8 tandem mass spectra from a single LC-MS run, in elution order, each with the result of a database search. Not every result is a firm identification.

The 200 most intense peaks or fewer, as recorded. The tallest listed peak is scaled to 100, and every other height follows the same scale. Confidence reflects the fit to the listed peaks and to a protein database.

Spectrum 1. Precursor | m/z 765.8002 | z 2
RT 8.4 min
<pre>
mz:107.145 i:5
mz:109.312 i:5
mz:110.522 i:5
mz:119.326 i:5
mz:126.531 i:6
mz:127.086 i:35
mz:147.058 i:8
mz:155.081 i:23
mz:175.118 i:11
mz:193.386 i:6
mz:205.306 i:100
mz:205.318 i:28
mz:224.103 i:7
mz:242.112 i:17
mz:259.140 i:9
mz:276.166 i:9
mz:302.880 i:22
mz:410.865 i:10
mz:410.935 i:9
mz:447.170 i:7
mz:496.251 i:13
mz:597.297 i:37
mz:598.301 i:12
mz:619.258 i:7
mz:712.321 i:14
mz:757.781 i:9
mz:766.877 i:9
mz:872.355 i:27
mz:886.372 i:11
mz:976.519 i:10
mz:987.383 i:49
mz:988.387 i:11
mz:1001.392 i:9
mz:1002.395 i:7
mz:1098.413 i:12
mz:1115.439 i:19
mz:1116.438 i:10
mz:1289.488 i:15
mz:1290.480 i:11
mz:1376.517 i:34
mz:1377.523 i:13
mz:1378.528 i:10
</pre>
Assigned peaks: none
Best match: no reliable match

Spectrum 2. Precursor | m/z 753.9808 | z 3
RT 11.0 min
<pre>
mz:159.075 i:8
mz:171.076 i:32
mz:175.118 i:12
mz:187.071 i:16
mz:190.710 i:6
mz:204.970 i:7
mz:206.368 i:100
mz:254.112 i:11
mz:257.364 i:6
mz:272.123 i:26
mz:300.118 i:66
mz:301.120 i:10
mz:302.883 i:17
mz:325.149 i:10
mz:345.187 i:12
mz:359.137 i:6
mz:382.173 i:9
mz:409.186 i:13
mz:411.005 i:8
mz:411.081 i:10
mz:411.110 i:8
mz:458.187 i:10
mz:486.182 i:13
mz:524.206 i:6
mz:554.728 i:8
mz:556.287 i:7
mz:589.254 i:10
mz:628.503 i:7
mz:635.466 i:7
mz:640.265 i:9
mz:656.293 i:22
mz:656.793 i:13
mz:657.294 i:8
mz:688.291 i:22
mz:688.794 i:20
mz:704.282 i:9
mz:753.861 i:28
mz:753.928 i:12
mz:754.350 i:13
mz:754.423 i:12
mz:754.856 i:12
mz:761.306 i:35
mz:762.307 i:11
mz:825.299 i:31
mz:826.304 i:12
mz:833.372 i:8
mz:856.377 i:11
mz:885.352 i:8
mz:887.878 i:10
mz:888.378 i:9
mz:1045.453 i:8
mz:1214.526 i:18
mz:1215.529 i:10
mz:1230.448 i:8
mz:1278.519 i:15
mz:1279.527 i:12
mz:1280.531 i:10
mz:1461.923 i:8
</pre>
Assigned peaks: 175.118 [y1+ +R], 409.186 [y3+ +SM(ox)], 524.206 [y4+ +D], 825.299 [y7+ +GDE], 554.728 [y10++ +PSV], 1278.519 [y12+ +P(ox)G], 688.291 [y13++ +P], 887.878 [y18++], 187.071 [b2+ +GE], 300.118 [b3+ +P(ox)], 486.182 [b5+ +GE], 885.352 [b10+], 345.187 [y3-CH4SO+], 589.254 [y5-CH4SO+], 704.282 [y6-CH4SO+], 761.306 [y7-CH4SO+], 1214.526 [y12-CH4SO+], 656.293 [y13-CH4SO++], 159.075 [a2+], 272.123 [a3+], 458.187 [a5+], 325.149 [internal-GPP(ox)G], 301.120 [b3+ isotope], 656.793 [y13-CH4SO++ isotope], 657.294 [y13-CH4SO++ 2nd isotope], 688.794 [y13++ isotope], 762.307 [y7-CH4SO+ isotope], 826.304 [y7+ isotope], 888.378 [y18++ isotope], 1215.529 [y12-CH4SO+ isotope], 1279.527 [y12+ isotope], 1280.531 [y12+ 2nd isotope]
Best match: GEP(ox)GEP(ox)GTAGPP(ox)GPSVGDEDSM(ox)R
Conf.: speculative, 35%

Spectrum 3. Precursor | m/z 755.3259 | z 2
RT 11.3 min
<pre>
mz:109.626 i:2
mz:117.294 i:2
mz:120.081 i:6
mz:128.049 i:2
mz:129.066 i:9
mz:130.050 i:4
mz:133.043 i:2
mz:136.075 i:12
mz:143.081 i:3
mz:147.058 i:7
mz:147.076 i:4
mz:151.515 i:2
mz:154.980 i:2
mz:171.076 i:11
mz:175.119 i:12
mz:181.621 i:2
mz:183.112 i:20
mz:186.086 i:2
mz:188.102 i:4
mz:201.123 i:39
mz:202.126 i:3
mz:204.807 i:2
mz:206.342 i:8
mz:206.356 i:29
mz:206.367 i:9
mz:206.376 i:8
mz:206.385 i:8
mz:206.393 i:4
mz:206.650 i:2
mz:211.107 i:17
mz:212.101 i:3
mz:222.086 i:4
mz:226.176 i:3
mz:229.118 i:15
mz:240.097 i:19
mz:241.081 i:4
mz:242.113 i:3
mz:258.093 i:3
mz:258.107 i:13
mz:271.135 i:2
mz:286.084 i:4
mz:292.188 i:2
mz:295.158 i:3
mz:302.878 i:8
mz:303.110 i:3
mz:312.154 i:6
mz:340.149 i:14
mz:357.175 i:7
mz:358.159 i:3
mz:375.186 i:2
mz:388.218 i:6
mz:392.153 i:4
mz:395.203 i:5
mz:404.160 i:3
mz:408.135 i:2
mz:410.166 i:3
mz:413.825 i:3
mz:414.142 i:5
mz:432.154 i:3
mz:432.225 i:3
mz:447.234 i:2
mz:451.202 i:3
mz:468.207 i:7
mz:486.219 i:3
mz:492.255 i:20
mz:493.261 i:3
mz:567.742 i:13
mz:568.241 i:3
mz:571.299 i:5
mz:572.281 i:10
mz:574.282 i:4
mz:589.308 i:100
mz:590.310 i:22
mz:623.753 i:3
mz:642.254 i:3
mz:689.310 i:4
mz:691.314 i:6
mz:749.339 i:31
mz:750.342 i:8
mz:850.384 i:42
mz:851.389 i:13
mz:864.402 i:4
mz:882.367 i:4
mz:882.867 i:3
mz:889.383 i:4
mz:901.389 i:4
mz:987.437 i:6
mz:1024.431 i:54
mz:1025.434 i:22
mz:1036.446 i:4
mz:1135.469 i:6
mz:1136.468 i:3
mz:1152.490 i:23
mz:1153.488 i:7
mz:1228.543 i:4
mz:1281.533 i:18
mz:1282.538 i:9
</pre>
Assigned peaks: 175.119 [y1+ +R], 395.203 [y3+ +GY], 492.255 [y4+ +P], 589.308 [y5+ +P], 749.339 [y6+ +C(cam)], 850.384 [y7+ +T], 1024.431 [y8+ +C(pam)], 1152.490 [y9+ +Q], 1281.533 [y10+ +E], 229.118 [b2+ +EV], 358.159 [b3+ +E], 486.219 [b4+ +Q], 572.281 [y5-NH3+], 1135.469 [y9-NH3+], 567.742 [y9-H2O++], 211.107 [b2-H2O+], 340.149 [b3-H2O+], 468.207 [b4-H2O+], 642.254 [b5-H2O+], 201.123 [a2+], 240.097 [internal-EQ-H2O], 258.107 [internal-EQ], 303.110 [internal-QC(pam)], 357.175 [internal-VEQ], 404.160 [internal-QC(pam)T], 414.142 [internal-EQC(pam)-H2O], 432.154 [internal-EQC(pam)], 133.043 [C(cam) immonium], 136.075 [Y immonium], 202.126 [a2+ isotope], 493.261 [y4+ isotope], 568.241 [y9-H2O++ isotope], 590.310 [y5+ isotope], 750.342 [y6+ isotope], 851.389 [y7+ isotope], 1025.434 [y8+ isotope], 1136.468 [y9-NH3+ isotope], 1153.488 [y9+ isotope], 1282.538 [y10+ isotope]
Best match: EVEQC(pam)TC(cam)PPGYR
Conf.: good, 90%
Calculated mass: 1508.6388 Da
Explained intensity: 68%
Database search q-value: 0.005

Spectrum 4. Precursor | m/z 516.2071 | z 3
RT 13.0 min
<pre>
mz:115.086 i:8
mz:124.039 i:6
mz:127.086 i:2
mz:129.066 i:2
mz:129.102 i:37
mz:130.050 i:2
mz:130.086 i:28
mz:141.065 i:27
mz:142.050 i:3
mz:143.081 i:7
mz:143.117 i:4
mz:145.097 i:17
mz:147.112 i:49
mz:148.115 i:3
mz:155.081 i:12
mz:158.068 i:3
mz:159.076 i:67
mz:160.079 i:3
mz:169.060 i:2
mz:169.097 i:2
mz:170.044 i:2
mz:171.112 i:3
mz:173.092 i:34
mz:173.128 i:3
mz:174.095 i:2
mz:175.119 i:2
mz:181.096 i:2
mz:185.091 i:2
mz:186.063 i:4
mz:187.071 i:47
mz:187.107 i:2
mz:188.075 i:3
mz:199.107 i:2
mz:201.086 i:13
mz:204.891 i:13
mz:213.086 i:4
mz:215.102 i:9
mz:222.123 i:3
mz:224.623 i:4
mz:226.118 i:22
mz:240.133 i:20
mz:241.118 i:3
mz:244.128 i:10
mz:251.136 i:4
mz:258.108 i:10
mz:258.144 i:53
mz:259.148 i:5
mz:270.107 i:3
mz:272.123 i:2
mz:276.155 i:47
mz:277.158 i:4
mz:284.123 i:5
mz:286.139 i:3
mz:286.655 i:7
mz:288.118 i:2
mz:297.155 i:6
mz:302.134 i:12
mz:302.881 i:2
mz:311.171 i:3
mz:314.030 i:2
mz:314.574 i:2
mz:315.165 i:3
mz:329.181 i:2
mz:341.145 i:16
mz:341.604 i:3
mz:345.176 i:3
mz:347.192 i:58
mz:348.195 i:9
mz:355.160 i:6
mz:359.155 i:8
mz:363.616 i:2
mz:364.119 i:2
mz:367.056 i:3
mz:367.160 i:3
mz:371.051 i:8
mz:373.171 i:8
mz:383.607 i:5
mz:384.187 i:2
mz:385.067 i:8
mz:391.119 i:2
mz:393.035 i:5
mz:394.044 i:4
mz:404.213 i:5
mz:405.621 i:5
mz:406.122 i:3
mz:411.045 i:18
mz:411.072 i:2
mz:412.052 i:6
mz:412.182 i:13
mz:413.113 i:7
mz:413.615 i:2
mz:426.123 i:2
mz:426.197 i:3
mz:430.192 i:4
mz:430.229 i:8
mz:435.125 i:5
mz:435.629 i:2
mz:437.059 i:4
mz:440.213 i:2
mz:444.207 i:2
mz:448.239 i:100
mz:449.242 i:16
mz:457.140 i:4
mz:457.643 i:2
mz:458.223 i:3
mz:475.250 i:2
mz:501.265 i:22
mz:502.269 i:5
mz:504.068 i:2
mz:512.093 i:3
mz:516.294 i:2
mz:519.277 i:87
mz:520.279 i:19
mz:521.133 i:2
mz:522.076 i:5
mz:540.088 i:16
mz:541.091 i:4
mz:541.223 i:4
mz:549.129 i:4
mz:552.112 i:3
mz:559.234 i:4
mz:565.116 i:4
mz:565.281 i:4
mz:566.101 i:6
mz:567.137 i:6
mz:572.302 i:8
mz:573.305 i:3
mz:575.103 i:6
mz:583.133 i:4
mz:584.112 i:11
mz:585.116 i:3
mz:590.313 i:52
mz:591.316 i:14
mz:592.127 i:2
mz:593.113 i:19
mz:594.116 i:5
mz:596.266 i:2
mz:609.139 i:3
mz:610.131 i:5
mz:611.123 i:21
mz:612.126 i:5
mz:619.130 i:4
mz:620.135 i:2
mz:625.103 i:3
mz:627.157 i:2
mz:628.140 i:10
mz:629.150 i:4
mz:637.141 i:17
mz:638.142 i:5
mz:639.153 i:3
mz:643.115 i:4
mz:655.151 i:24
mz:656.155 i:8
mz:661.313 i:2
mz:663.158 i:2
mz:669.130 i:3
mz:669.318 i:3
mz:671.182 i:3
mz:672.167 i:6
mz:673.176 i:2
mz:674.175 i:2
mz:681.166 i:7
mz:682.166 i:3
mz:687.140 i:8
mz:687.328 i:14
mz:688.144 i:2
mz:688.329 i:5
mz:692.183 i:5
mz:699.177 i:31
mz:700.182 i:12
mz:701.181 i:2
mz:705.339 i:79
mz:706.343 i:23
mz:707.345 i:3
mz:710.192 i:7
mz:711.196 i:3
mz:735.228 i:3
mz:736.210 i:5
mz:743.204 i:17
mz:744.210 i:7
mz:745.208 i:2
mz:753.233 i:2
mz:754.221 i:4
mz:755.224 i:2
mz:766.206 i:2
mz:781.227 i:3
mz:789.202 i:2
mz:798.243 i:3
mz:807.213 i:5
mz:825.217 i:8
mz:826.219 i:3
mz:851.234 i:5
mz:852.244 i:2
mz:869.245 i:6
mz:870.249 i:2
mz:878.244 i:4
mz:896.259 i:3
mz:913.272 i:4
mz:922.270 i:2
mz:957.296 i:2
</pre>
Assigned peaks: 147.112 [y1+ +K], 276.155 [y2+ +E], 347.192 [y3+ +A], 448.239 [y4+ +T], 224.623 [y4++], 519.277 [y5+ +A], 590.313 [y6+ +A], 705.339 [y7+ +D], 187.071 [b2+ +GE], 288.118 [b3+ +T], 672.167 [b6+ +TTE(fe)], 743.204 [b7+ +A], 957.296 [b9+ +VD], 129.102 [y1-H2O+], 130.086 [y1-NH3+], 258.144 [y2-H2O+], 329.181 [y3-H2O+], 430.229 [y4-H2O+], 501.265 [y5-H2O+], 251.136 [y5-H2O++], 572.302 [y6-H2O+], 286.655 [y6-H2O++], 687.328 [y7-H2O+], 169.060 [b2-H2O+], 270.107 [b3-H2O+], 159.076 [a2+], 115.086 [internal-AA-CO], 143.081 [internal-AA], 143.117 [internal-AV-CO], 145.097 [internal-AT-CO], 155.081 [internal-AT-H2O], 171.112 [internal-AV], 173.092 [internal-AT], 187.107 [internal-VD-CO], 201.086 [internal-AE], 215.102 [internal-VD], 226.118 [internal-AAT-H2O], 244.128 [internal-AAT], 258.108 [internal-DAA], 284.123 [internal-TAE-H2O], 286.139 [internal-AVD], 302.134 [internal-TAE], 315.165 [internal-AATA], 359.155 [internal-DAAT], 373.171 [internal-ATAE], 148.115 [y1+ isotope], 160.079 [a2+ isotope], 174.095 [internal-AT isotope], 188.075 [b2+ isotope], 259.148 [y2-H2O+ isotope], 277.158 [y2+ isotope], 348.195 [y3+ isotope], 449.242 [y4+ isotope], 502.269 [y5-H2O+ isotope], 520.279 [y5+ isotope], 573.305 [y6-H2O+ isotope], 591.316 [y6+ isotope], 673.176 [b6+ isotope], 688.329 [y7-H2O+ isotope], 706.343 [y7+ isotope], 707.345 [y7+ 2nd isotope], 744.210 [b7+ isotope], 745.208 [b7+ 2nd isotope]
Best match: GETTTEAVDAATAEK with an iron(III) ion in place of three protons (+52.911 Da) (unlocalised)
Conf.: good, 90%

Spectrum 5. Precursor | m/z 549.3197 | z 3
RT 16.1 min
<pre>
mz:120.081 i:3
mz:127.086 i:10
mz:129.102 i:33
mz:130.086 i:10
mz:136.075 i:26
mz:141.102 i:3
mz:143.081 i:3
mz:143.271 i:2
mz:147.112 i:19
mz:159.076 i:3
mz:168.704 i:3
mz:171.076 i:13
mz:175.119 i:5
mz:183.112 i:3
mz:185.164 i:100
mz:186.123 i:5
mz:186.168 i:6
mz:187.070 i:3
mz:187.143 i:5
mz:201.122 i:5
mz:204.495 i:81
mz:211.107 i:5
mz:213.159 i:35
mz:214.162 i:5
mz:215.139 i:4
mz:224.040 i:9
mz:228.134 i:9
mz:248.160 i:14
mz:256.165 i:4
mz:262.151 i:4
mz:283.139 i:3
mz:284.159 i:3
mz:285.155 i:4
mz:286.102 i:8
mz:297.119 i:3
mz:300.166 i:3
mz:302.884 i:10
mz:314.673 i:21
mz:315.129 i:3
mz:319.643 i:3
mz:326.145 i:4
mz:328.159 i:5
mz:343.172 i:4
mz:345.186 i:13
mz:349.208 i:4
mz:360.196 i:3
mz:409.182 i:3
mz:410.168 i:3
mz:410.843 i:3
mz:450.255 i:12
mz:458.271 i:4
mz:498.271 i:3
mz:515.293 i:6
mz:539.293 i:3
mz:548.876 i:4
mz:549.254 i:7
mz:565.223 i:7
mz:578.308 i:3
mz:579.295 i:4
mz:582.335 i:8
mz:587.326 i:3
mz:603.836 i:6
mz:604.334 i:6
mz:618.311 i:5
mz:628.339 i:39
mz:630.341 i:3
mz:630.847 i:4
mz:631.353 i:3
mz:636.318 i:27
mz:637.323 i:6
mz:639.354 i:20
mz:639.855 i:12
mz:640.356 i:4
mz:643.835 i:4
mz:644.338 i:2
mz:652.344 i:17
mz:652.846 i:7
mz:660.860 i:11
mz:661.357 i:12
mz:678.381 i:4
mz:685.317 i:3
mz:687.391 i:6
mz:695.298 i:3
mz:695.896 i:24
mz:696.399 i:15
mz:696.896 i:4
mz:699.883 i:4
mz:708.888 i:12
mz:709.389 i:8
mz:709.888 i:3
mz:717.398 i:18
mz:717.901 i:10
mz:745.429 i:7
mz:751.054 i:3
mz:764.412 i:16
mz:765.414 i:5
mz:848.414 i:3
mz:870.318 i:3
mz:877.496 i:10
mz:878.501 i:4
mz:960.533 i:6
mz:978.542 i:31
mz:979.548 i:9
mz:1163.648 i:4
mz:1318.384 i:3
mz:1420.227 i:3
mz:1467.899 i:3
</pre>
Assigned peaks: none
Best match: no peptide assigned

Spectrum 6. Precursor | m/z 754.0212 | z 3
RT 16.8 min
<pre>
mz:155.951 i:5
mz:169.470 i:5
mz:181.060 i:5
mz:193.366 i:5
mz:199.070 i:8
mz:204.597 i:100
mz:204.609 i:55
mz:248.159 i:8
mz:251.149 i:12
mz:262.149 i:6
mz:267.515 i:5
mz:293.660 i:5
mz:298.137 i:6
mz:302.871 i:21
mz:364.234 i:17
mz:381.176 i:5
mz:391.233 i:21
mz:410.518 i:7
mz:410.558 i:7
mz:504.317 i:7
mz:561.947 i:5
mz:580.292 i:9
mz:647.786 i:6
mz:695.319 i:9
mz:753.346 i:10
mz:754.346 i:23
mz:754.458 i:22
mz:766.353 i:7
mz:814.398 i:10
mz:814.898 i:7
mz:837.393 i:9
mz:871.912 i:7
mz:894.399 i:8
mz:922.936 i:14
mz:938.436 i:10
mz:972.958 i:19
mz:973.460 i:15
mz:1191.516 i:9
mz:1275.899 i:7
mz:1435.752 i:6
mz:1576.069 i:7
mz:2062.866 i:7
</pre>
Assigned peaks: 248.159 [y2+ +TK], 580.292 [y6+], 695.319 [y7+ +N(deam)], 766.353 [y8+ +A], 837.393 [y9+ +A], 938.436 [y10+ +T], 814.398 [y16++], 871.912 [y17++ +D], 972.958 [y19++ +TT], 199.070 [b2-H2O+], 298.137 [b3-H2O+], 1191.516 [b11-H2O+], 814.898 [y16++ isotope], 973.460 [y19++ isotope]
Best match: ESVTTDAGRYEITAAN(deam)SSGTTK
Conf.: good, 90%
Calculated mass: 2259.0503 Da
Explained intensity: 25%
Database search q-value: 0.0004

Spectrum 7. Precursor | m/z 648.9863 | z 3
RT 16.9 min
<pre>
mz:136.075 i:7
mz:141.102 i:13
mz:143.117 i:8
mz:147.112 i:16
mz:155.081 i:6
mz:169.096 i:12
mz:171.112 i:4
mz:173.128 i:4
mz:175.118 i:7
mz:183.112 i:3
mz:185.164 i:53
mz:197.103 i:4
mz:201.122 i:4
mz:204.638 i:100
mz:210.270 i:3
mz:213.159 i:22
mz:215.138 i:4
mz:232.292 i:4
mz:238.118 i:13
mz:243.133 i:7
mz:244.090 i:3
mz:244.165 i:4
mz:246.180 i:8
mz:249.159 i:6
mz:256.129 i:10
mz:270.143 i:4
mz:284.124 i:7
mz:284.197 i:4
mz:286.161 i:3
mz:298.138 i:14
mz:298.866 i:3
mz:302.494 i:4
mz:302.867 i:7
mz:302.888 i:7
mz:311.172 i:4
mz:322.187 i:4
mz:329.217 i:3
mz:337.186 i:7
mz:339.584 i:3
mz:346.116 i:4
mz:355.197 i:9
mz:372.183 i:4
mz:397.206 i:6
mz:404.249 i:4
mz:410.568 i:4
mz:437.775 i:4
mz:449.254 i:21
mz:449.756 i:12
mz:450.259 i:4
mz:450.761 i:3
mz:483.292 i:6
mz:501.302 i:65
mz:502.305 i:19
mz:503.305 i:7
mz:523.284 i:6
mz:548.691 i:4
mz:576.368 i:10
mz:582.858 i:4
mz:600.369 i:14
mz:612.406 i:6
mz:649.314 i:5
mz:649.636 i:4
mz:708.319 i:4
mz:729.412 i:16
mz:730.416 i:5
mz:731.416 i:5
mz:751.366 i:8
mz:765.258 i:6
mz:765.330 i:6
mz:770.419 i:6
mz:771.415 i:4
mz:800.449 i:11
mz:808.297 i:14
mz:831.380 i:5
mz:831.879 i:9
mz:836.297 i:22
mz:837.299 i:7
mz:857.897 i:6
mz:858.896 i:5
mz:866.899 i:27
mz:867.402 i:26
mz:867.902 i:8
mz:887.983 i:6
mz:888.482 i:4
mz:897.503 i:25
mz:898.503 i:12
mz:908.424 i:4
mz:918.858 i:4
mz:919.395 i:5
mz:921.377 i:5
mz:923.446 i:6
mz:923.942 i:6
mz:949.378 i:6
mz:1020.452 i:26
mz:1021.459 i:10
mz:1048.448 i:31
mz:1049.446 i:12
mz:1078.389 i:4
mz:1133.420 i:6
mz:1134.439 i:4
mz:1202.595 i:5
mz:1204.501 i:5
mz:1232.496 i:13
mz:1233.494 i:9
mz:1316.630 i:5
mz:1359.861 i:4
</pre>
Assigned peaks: none
Best match: no confident match

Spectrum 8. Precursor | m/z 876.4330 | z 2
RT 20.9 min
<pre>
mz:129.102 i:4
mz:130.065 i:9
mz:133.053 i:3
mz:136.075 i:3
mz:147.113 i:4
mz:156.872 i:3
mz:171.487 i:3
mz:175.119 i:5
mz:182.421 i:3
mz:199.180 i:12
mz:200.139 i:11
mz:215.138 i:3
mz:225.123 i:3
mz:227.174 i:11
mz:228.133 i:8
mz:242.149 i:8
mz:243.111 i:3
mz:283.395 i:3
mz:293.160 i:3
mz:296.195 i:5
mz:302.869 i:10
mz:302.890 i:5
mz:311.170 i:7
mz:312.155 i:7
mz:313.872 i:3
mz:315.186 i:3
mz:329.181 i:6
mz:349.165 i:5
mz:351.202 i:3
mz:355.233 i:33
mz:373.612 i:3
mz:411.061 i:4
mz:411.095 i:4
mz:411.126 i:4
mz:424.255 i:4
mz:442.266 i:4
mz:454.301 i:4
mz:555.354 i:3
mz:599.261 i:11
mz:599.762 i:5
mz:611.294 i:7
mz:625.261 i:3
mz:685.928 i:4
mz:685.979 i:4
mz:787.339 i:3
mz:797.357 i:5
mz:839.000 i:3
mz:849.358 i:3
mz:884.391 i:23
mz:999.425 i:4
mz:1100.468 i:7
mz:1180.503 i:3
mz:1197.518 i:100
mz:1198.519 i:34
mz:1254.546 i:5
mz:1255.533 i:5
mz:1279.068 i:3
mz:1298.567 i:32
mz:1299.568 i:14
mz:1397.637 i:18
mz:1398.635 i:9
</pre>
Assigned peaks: 175.119 [y1+ +R], 349.165 [y2+ +C(pam)], 611.294 [y4+ +YV], 797.357 [y6+ +GE], 884.391 [y7+ +S], 999.425 [y8+ +D], 1100.468 [y9+ +T], 1197.518 [y10+ +P], 599.261 [y10++], 1298.567 [y11+ +T], 1397.637 [y12+ +V], 227.174 [b2+ +LL], 355.233 [b3+ +Q], 454.301 [b4+ +V], 555.354 [b5+ +T], 1180.503 [y10-NH3+], 199.180 [a2+], 200.139 [internal-QV-CO], 228.133 [internal-QV], 242.149 [internal-LQ], 311.170 [internal-QVT-H2O], 329.181 [internal-QVT], 442.266 [internal-LQVT], 136.075 [Y immonium], 599.762 [y10++ isotope], 1198.519 [y10+ isotope], 1299.568 [y11+ isotope], 1398.635 [y12+ isotope]
Best match: LLQVTPTDSGEYVC(pam)R
Conf.: good, 90%
Calculated mass: 1750.8560 Da
Explained intensity: 75%
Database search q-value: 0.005

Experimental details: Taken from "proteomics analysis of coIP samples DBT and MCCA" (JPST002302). Species of origin: Mus musculus. The sample: genotype: wild type; treatment: IgG control pull-down. Protease used: trypsin. Tandem mass spectra were obtained on Q Exactive by means of HCD fragmentation.